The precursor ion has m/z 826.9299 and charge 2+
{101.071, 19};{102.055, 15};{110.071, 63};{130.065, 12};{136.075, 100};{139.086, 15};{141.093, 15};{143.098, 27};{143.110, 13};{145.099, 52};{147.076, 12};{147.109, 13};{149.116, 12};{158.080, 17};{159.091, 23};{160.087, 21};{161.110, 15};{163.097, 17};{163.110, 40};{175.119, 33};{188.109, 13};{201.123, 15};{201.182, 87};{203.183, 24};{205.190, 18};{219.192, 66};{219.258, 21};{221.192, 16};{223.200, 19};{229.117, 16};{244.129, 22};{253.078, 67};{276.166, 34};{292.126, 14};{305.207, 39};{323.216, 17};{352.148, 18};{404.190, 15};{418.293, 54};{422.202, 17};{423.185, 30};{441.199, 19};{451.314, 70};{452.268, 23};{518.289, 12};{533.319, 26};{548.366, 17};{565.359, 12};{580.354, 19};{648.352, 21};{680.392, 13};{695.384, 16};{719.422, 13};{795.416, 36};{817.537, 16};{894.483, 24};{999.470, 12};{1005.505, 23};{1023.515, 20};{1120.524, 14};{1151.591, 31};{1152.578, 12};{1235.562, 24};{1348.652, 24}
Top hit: [iTRAQ8plex]-IDDVMQELETR
Reliability: good
Modifications: an iTRAQ 8-plex tag on the N-terminus
Calculated monoisotopic mass: 1651.8394 Da
Error: +3.5 ppm
Organism: Penaeus vannamei
Residues the ladder does not order: V4-E7, L8-E9
Assigned peaks: 418.293 -> b(1) | 276.166 -> y(2) | 175.119 -> y(1) | 533.319 -> b(2) | 1235.562 -> y(10) | 1005.505 -> y(8) | 648.352 -> b(3) | 101.071 -> immonium Q | 102.055 -> immonium E | 1120.524 -> y(9) | 518.289 -> y(4)

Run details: Sample origin: Penaeus vannamei. Sample conditions: material: hepatopancreas; treatment: white spot syndrome virus infection; time: 12 h post infection. Proteolysis was carried out with trypsin. Analysis was carried out on Q Exactive HF.